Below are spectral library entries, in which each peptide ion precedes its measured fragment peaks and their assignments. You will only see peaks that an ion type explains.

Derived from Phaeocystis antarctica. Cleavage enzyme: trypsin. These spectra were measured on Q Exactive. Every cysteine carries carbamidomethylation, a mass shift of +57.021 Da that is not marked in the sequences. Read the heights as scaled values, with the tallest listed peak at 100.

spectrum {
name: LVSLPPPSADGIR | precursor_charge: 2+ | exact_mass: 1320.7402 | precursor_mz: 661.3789
143.117 3 [internal-GI-28]
158.092 2 [y1-17]
171.113 12 [internal-GI]
173.128 12 [internal-SL-28]
175.118 13 [y1]
183.149 8 [internal-LP-28]
185.165 53 [a2]
187.108 5 [internal-VS]
195.112 6 [internal-PP]
201.122 9 [internal-SL]
211.143 9 [internal-LP]
213.160 51 [b2]
282.181 61 [b3-18]
300.191 39 [b3]
345.224 38 [y3]
358.189 10 [y7(2+)]
395.265 7 [b4-18]
406.716 44 [y8(2+)]
455.243 52 [y9(2+)]
460.252 3 [y4]
565.259 2 [internal-PPPSAD]
618.318 3 [y6]
715.373 25 [y7]
812.424 23 [y8]
891.460 3 [y9-18]
892.456 10 [y9-17]
909.478 100 [y9]
1109.594 14 [y11]
}
Match confidence: high